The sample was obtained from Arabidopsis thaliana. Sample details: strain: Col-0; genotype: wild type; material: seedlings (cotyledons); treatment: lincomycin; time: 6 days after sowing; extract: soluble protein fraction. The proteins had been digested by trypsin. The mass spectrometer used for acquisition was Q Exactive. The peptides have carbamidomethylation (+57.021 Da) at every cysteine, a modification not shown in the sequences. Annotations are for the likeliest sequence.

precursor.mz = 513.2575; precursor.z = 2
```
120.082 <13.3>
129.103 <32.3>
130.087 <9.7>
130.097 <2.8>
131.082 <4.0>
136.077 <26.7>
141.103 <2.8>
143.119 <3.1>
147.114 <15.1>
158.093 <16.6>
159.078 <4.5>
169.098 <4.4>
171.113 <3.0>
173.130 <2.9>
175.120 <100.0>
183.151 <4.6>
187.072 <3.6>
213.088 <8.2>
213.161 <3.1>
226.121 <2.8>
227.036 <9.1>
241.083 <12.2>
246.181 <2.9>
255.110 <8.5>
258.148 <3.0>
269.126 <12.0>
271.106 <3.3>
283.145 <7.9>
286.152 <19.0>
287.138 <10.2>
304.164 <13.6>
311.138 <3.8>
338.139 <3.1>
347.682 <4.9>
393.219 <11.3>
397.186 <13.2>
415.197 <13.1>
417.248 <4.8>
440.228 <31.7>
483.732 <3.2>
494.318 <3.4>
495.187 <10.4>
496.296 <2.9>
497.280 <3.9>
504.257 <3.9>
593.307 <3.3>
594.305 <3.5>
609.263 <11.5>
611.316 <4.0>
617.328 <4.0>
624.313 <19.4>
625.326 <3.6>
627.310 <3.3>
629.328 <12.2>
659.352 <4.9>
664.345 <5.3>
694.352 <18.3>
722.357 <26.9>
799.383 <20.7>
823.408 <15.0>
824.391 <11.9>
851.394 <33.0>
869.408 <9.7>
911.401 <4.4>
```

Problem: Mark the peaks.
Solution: 175.120 = y1 | 304.164 = y2 | 417.248 = y3 | 629.328 = y5 | 393.219 = y6^2 | 241.083 = b2 | 397.186 = b3 | 609.263 = b5 | 722.357 = b6 | 851.394 = b7 | 158.093 = y1-17 | 286.152 = y2-18 | 287.138 = y2-17 | 496.296 = y4-18 | 497.280 = y4-17 | 611.316 = y5-18 | 495.187 = b4-17 | 213.088 = a2 | 694.352 = a6 | 504.257 = prec-18^2

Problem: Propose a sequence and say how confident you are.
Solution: {"[-17.0265]-QERDPIER": "confident, 99%"}

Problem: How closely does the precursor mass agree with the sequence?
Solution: The calculated m/z is 513.2542, so the error is +6.5 ppm.

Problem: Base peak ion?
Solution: The m/z 175.120 peak is y1, meaning the last residue (R), charge 1+.

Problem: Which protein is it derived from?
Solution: Pyruvate dehydrogenase E1 component subunit alpha-1, mitochondrial (E1 ALPHA, P52901), residues 311 to 318; it is shared, with other genes numbering 2.

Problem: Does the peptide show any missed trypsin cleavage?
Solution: No cut occurred after R3, so the count is 1.